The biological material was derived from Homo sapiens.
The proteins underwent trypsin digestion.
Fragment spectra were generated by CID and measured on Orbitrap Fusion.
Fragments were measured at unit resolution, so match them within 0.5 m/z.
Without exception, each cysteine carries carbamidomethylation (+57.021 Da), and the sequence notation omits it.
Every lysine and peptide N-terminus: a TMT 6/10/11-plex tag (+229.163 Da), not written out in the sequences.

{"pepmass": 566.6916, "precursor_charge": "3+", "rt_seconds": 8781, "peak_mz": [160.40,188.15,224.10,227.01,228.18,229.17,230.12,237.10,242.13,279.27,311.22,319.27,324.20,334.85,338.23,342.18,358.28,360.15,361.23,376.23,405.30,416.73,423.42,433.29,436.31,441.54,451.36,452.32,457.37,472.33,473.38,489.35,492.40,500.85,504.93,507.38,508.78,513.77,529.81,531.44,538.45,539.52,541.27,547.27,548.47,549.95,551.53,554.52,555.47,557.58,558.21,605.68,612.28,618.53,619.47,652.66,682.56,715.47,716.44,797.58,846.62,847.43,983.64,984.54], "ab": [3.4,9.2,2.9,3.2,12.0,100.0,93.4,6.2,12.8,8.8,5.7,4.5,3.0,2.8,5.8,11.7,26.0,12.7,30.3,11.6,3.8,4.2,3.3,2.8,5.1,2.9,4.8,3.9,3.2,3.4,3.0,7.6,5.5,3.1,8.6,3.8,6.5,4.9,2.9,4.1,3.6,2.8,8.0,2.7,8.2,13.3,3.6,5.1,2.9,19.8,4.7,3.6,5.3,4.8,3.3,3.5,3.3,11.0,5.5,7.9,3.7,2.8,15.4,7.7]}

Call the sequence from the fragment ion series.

With m/z 566.6916 and charge 3+, the precursor has a neutral mass of 1697.053 Da.

We read the y series from the C-terminus, starting from water plus a proton (19.018):
y1 376.23: +357.21 = K(+229.16)
y2 489.35: +113.12 = L/I
y3 618.53: +129.18 = E
y4 715.47: +96.94 = P
From the final y ion to the full peptide (MH+): 982.59 = a stretch of undetermined residues

Start at 1.007 (a proton) and follow the b series from the N-terminus:
b? 682.56: +681.55 = a stretch of undetermined residues
b? 797.58: +115.02 = D
b? 983.64: +186.06 = W

So far the sequence reads [681.55]DWPELK, with masses in place of the unread parts. L stands for leucine or isoleucine, which have the same mass.

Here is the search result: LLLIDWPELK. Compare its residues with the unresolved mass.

681.55: (tmt)-LLLI, 681.499 by calculation
The whole peptide comes to 1697.053 Da, against 1697.053 measured.

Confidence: near certain
What each peak is:
- 376.23: y1+
- 489.35: y2+
- 618.53: y3+
- 715.47: y4+
- 451.36: y5++
- 508.78: y6++
- 229.17: b2++
- 682.56: b4+
- 797.58: b5+
- 983.64: b6+
- 492.40: b6++
- 541.27: b7++
- 472.33: y2-NH3+
- 358.28: y1-H2O+ or y4++
- 716.44: y4+ isotope
- 984.54: b6+ isotope